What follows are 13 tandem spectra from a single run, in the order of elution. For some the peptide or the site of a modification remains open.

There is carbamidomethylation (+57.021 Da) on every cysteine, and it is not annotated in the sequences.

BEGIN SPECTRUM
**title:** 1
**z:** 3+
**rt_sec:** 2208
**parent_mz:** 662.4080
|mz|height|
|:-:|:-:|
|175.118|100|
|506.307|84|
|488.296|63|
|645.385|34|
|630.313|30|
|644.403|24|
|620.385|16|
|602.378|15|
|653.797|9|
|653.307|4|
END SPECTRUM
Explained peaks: nothing assigned
Proposed sequence: no reliable match

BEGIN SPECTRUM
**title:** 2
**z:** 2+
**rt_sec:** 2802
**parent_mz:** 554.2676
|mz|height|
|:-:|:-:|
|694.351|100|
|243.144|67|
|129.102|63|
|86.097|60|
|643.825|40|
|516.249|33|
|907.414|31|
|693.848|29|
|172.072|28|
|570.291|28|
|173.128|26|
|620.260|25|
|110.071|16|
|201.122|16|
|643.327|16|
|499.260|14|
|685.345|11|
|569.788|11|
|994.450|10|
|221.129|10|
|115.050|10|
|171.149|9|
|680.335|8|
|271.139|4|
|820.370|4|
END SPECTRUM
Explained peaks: 620.26 (y5); 820.37 (y7); 907.41 (y8); 994.45 (y9); 201.12 (b2); 173.13 (a2); 86.10 (immonium L/I)
Proposed sequence: LSSSLNESDR, probable, 85%; or another sequence or form, unlikely, 15%
PTMs: none | Error: +0.2 ppm | Backbone bonds with an ion: 4 of 9 | Order taken from the database: S4-L5, N6-R10

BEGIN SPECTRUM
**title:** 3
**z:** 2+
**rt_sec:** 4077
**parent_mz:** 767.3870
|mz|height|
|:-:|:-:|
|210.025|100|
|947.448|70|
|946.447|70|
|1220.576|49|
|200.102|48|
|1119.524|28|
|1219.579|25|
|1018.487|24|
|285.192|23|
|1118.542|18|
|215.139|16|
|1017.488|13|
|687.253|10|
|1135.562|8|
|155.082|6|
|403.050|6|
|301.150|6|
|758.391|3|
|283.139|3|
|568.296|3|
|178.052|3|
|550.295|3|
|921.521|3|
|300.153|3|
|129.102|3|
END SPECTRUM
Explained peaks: nothing assigned
Proposed sequence: not identified

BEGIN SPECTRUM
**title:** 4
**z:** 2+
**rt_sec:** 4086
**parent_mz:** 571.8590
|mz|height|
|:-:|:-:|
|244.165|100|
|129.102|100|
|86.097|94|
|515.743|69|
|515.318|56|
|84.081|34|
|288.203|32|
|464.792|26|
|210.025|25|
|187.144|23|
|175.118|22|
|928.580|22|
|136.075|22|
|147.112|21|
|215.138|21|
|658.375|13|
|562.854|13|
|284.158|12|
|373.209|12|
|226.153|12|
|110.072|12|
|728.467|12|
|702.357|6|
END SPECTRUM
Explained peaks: 147.11 (y1); 244.17 (y2); 728.47 (y6); 928.58 (y8); 464.79 (y8²⁺); 515.32 (y9²⁺); 215.14 (b2); 658.38 (b6); 129.10 (y1-H2O); 226.15 (y2-H2O); 284.16 (b3-H2O); 187.14 (a2); 562.85 (precursor-H2O²⁺); 84.08 (immonium K-NH3); 86.10 (immonium L/I)
Proposed sequence: ITSLKDLKPK, probable, 95%
PTMs: none | Error: -3.2 ppm | Backbone bonds with an ion: 6 of 9 | Order taken from the database: S3-L4, K5-D6, L7-K8

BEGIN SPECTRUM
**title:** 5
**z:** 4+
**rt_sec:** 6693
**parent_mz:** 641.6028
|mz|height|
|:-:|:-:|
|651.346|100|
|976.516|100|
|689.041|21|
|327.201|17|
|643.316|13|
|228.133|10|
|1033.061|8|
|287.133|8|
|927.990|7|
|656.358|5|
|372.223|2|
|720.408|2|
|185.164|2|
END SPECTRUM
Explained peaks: 656.36 (y13²⁺); 720.41 (y14²⁺); 927.99 (y19²⁺); 976.52 (y20²⁺); 651.35 (y20³⁺); 1033.06 (y21²⁺); 689.04 (y21³⁺); 287.13 (b4); 228.13 (GGI internal); 327.20 (GGIV internal)
Proposed sequence: TAGGIVLPGSAAEKPNRGEVVAVGTGR, possible, 60%; or another sequence or form, possible, 40%

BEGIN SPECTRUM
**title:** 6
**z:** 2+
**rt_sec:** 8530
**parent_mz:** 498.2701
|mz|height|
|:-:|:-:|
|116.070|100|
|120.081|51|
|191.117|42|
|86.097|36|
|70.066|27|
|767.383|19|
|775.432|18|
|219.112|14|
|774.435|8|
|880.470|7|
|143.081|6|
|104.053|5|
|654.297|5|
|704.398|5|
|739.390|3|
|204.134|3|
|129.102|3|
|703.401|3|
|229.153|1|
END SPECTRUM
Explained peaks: 116.07 (y1); 229.15 (y2); 654.30 (b7); 767.38 (b8); 880.47 (b9); 739.39 (a8); 70.07 (immonium P); 86.10 (immonium L/I); 104.05 (immonium M)
Proposed sequence: MGLSHAGLLP, likely, 65%; or another sequence or form, unlikely, 35%

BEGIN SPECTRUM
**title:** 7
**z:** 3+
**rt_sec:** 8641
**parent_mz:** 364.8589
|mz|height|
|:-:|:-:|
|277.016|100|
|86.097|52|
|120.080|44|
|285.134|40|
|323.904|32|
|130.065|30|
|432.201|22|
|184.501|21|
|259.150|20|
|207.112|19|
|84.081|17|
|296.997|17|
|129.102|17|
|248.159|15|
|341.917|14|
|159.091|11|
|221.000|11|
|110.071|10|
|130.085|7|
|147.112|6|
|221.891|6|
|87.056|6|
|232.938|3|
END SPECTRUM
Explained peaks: 147.11 (y1); 248.16 (y2); 285.13 (b2); 432.20 (b3); 129.10 (y1-H2O); 130.09 (y1-NH3); 84.08 (immonium K-NH3); 86.10 (immonium L/I); 87.06 (immonium N); 110.07 (immonium H); 120.08 (immonium F); 159.09 (immonium W)
Proposed sequence: FHFINWTK, likely, 75%; or another sequence or form, unlikely, 25%

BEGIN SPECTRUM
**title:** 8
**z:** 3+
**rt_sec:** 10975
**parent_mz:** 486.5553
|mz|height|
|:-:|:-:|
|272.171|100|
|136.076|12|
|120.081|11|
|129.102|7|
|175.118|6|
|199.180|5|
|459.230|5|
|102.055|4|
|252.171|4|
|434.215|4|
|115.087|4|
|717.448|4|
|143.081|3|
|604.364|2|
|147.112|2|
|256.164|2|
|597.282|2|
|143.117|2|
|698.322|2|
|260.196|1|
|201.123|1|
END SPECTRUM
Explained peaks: nothing assigned
Proposed sequence: no reliable match

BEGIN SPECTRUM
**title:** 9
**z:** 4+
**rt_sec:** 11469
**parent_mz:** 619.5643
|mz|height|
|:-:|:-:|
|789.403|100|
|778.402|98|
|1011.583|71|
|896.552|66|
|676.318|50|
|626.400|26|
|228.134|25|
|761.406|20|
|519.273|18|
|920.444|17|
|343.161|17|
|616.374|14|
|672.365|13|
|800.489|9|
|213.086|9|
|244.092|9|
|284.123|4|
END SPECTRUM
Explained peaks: 616.37 (y5); 800.49 (y7); 672.37 (y12²⁺); 778.40 (y14²⁺); 519.27 (y14³⁺); 676.32 (b5); 789.40 (b6); 920.44 (b7); 761.41 (a6); 213.09 (PD internal); 284.12 (PDA internal)
Proposed sequence: RWDFALMPDASQEQALEALRK, probable, 90%
PTMs: none | Error: -3.8 ppm | Backbone bonds with an ion: 6 of 20 | Order taken from the database: R1-A5, P8-D9, A10-Q14, A15-L16, E17-K21

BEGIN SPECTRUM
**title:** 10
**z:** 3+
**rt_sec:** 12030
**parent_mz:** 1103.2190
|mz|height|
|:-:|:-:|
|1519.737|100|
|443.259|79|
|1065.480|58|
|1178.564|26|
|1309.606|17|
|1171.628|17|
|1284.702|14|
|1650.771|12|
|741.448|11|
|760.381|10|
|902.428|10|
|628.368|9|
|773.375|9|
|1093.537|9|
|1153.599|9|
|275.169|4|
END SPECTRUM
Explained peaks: 443.26 (y4); 773.38 (y7); 1065.48 (y9); 1178.56 (y10); 628.37 (b6); 741.45 (b7); 1284.70 (b12); 1153.60 (b11-H2O)
Proposed sequence: DVSKVVIDESVIDGTSQPLM(+15.99)IYENSEPQAK, probable, 85%; or another sequence or form, unlikely, 15%
PTMs: oxidation on M20 | Error: +5.3 ppm | Backbone bonds with an ion: 7 of 29 | Order taken from the database: D1-V6, D8-I12, D13-M20, Y22-E23, N24-E26, P27-K30

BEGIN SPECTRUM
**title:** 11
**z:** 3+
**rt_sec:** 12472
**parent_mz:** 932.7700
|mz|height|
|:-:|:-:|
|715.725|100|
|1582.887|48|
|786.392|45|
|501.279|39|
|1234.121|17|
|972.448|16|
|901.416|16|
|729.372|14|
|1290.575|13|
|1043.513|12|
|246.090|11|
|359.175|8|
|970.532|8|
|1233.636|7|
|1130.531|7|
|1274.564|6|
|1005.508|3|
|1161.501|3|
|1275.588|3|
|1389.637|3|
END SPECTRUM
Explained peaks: nothing assigned
Proposed sequence: none found

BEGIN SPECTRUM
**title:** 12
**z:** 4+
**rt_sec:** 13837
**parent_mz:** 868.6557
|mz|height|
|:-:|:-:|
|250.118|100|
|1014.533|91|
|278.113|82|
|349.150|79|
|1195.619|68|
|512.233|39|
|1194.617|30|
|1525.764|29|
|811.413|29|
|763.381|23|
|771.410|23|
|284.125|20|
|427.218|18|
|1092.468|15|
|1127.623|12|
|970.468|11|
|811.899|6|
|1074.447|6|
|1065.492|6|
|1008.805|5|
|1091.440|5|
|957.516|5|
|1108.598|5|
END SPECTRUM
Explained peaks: 771.41 (y6); 957.52 (y8); 1014.53 (y9); 1127.62 (y10); 1525.76 (y14); 763.38 (y14²⁺); 970.47 (y17²⁺); 278.11 (b2); 349.15 (b3); 811.90 (y15-NH3²⁺); 250.12 (a2); 512.23 (PDDAI internal)
Proposed sequence: NYAVDFDGDGHINIWNNPDDAIGSVASYFKR picked at isotope +1, probable, 85%; or another sequence or form, unlikely, 15%
PTMs: none | Backbone bonds with an ion: 8 of 30 | Order taken from the database: N1-Y2, V4-I14, W15-N17, P18-A21, S24-V25, A26-R31

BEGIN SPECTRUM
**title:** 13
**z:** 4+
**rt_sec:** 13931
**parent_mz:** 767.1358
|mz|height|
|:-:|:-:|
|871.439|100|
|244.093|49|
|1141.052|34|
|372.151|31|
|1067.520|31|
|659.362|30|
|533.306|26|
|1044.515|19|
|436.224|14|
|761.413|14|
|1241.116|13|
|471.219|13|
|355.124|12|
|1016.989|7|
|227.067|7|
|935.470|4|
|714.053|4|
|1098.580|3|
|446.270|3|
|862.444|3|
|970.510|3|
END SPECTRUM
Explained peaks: 659.36 (y5); 871.44 (y7); 436.22 (y7²⁺); 970.51 (y8); 935.47 (y15²⁺); 1016.99 (y16²⁺); 1067.52 (y17²⁺); 1141.05 (y18²⁺); 1241.12 (y20²⁺); 244.09 (b2); 372.15 (b3); 471.22 (b4); 227.07 (b2-NH3); 355.12 (b3-NH3)
Proposed sequence: DQQVLSLFTYDLHDYKQVPDWLNAR picked at isotope +1, probable, 90%
PTMs: none | Backbone bonds with an ion: 11 of 24 | Order taken from the database: D1-Q2, S6-L7, D11-Q17, P19-D20, W21-R25

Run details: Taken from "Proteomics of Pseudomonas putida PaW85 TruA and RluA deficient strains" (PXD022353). Biological source: Pseudomonas putida KT2440. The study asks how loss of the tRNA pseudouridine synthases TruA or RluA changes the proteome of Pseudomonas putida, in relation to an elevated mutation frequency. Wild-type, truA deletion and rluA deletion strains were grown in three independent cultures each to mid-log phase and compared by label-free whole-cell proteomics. The sample: strain: PaW85 (KT2440 isogenic); material: whole cells; genotype: rluA deletion; medium: M9 glucose + casamino acids; time: mid-log phase. Digestion enzyme: trypsin. Spectra from LTQ Orbitrap XL.